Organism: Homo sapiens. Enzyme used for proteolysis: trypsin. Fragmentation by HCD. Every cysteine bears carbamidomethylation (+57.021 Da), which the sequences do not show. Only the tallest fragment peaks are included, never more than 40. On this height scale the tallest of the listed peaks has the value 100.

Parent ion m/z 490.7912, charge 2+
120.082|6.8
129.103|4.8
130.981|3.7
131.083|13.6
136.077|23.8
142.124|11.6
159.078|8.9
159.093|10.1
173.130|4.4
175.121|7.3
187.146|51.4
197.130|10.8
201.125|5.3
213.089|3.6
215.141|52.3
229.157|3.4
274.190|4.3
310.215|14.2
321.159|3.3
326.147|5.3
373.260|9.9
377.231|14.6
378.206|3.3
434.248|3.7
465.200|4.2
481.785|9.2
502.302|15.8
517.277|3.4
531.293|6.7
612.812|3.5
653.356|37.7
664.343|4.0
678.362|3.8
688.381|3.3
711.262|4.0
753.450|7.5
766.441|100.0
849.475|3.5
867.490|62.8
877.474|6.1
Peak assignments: 653.356 [y5]; 766.441 [y6 +L]; 867.490 [y7 +T]; 434.248 [y7²⁺]; 215.141 [b2 +IT]; 129.103 [y1-H2O]; 849.475 [y7-H2O]; 197.130 [b2-H2O]; 310.215 [b3-H2O]; 187.146 [a2]; 481.785 [parent-H2O²⁺]; 378.206 [TLY internal]; 136.077 [imm. Y]
Putative peptide: ITLYLTEK (fairly high, 90%)
Modified residues: none
Formula: C46H77N9O14
Calculated mass: 979.5590 Da
Share of listed intensity explained: 68%
Bond coverage: 3 of 7
Residues the ladder does not order: Y4-K8